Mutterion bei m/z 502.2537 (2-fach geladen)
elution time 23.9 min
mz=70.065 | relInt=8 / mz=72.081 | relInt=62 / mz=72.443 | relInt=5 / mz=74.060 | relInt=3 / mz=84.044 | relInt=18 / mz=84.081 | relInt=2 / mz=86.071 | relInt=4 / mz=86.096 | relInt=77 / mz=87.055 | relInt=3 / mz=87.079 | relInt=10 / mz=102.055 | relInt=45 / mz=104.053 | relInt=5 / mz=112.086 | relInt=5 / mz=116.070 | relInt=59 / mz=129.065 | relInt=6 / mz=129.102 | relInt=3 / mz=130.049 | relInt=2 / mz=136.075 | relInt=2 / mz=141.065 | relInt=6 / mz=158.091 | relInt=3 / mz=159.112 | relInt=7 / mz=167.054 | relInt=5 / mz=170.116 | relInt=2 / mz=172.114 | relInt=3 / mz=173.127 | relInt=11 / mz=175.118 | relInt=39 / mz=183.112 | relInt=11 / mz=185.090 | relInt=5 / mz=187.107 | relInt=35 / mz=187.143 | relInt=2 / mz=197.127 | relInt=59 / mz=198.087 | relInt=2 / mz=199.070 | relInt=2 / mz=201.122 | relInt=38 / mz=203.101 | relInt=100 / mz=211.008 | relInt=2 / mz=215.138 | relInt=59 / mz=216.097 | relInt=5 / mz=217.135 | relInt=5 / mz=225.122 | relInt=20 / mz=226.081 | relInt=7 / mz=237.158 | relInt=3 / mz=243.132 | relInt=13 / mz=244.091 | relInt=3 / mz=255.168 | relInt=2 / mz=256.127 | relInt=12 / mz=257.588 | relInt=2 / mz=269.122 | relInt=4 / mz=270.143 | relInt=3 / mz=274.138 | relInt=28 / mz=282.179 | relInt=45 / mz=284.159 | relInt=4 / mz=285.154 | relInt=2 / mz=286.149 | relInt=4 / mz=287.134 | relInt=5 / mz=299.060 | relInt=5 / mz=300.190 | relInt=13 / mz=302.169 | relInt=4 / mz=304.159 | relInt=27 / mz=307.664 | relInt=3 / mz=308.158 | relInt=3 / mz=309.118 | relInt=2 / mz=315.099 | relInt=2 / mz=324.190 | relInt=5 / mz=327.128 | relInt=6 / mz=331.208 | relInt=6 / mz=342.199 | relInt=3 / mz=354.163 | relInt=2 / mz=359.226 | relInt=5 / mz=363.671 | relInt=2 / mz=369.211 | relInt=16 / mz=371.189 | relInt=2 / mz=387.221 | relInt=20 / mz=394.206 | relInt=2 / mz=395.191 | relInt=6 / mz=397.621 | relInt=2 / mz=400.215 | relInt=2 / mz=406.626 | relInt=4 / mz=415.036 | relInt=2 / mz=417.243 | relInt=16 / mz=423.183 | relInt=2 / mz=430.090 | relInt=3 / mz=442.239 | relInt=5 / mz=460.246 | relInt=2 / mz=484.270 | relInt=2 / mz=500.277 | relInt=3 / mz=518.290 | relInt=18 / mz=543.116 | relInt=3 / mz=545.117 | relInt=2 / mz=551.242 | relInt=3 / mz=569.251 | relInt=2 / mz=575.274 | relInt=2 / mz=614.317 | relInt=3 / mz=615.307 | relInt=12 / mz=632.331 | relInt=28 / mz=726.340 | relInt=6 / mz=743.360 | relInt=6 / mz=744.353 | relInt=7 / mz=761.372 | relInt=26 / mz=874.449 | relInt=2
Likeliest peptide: ELENTIER [99%]
PTMs: none
Calculated monoisotopic mass: 1002.4982 Da
Mass error: -5.3 ppm
Explained intensity: 39%
Bond coverage: 7 of 7
Protein: Acetoacetate metabolism regulatory protein AtoC (atoC, A0A0K2GID8)
Observed mass: 1002.493 Da
Residues whose order the peaks leave open: none
Ion assignments: y(1)+ at 175.118; y(2)+ at 304.159; y(3)+ at 417.243; y(4)+ at 518.290; y(5)+ at 632.331; y(6)+ at 761.372; y(7)+ at 874.449; b(2)+ at 243.132; y(1)-NH3+ at 158.091; y(2)-H2O+ at 286.149; y(2)-NH3+ at 287.134; y(3)-NH3+ at 400.215; y(4)-H2O+ at 500.277; y(5)-H2O+ at 614.317; y(5)-NH3+ at 615.307; y(5)-H2O++ at 307.664; y(5)-NH3++ at 308.158; y(6)-H2O+ at 743.360; y(6)-NH3+ at 744.353; b(2)-H2O+ at 225.122; b(3)-H2O+ at 354.163; b(5)-H2O+ at 569.251; a(1)+ at 102.055; a(2)+ at 215.138; T immonium at 74.060; E-H2O immonium at 84.044; L/I immonium at 86.096; N immonium at 87.055; R-NH3 immonium at 112.086

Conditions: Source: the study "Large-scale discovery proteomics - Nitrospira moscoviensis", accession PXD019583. The sample was taken from Nitrospira moscoviensis. Sample conditions: run type: fraction series; strain: M-1; genome: NZ_CP011801.1; material: cells; medium: NOB mineral salts medium with nitrite; setting: membrane bioreactor, steady state; extract: soluble protein fraction, high pH reversed-phase fractionated; fraction: high pH fraction 1. Enzymatic digestion was performed using trypsin. Instrument of acquisition: Q Exactive.